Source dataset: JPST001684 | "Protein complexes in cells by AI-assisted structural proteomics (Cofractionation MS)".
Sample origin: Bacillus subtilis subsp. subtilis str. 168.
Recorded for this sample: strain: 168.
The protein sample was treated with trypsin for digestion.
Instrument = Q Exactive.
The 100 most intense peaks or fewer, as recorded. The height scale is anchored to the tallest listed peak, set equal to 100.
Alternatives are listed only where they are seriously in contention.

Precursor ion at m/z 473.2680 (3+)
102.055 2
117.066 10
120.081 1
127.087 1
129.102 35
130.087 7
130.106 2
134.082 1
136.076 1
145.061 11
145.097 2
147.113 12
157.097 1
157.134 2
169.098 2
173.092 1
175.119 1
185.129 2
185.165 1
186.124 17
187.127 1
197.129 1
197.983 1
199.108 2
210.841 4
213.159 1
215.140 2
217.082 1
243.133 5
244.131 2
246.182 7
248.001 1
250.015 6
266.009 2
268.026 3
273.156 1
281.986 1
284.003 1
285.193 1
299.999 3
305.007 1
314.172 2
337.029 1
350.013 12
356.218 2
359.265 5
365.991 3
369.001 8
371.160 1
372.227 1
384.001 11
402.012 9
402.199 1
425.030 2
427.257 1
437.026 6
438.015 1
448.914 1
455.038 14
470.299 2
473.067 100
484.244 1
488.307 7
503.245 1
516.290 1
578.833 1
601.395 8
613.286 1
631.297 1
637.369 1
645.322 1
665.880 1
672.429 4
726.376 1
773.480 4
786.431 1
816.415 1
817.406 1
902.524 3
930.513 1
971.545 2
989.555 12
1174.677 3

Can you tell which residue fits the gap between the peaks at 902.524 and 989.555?
Spacing 87.031 -> serine (S), residue mass 87.032.

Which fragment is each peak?
147.113 y1+ +K, 246.182 y2+ +V, 359.265 y3+ +L, 488.307 y4+ +E, 601.395 y5+ +L, 672.429 y6+ +A, 773.480 y7+ +T, 902.524 y8+ +E, 989.555 y9+ +S, 1174.677 y11+ +GK, 637.369 y12++ +V, 665.880 y13++ +G, 145.061 b2+ +SG, 244.131 b3+ +V, 645.322 b7+, 817.406 b9+ +TA, 129.102 y1-H2O+, 130.087 y1-NH3+, 470.299 y4-H2O+, 971.545 y9-H2O+, 578.833 y11-H2O++, 117.066 a2+, 273.156 GKS internal, 285.193 VGK internal, 314.172 ALE internal, 356.218 LEL internal, 372.227 VGKS internal, 402.199 GKSE internal, 427.257 ALEL internal, 102.055 immonium E, 130.106 y1-H2O+ M+1

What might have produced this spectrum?
SGVGKSETALELVK
Certainty: 0.99
Also possible: n/a

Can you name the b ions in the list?
b2, b3, b7 and b9.

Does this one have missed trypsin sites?
The chain stayed uncut after K5, which makes 1.

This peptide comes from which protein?
HPr kinase/phosphorylase (hprK, O34483), residues 155 to 168.